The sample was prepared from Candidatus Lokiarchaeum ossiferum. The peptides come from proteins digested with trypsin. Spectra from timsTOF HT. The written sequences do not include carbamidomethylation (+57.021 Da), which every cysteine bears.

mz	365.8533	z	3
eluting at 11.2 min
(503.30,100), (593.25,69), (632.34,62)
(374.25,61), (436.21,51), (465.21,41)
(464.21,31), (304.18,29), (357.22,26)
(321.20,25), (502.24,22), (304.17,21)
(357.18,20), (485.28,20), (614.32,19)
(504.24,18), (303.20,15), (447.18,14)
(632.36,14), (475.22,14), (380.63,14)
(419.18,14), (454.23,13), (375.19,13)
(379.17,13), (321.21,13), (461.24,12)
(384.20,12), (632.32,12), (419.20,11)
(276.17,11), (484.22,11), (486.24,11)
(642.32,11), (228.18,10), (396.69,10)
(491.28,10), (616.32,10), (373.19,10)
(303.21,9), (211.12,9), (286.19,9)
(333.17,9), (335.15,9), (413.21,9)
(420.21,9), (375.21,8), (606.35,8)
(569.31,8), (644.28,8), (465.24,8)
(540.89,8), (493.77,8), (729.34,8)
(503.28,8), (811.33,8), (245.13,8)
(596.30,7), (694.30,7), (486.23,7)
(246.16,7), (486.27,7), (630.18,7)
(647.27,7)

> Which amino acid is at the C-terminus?
Lysine, symbol K.

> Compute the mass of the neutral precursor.
Applying (m/z − 1.00728) × 3 yields 1094.538 Da.

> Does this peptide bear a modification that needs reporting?
None.

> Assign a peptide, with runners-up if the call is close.
- RFCEEARK (near certain, 99%)

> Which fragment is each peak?
286.19	y2-NH3
303.21	y2
304.18	b2
357.22	y3-NH3
374.25	y3
396.69	y6++
436.21	a3
447.18	b3-NH3
464.21	b3
475.22	b7++
485.28	y4-H2O
486.27	y4-NH3
503.30	y4
593.25	b4
614.32	y5-H2O
632.34	y5

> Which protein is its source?
Acetate--CoA ligase [ADP-forming] II subunit alpha (NEF87_004163, A0ABY6HWH2), residues 235 to 242.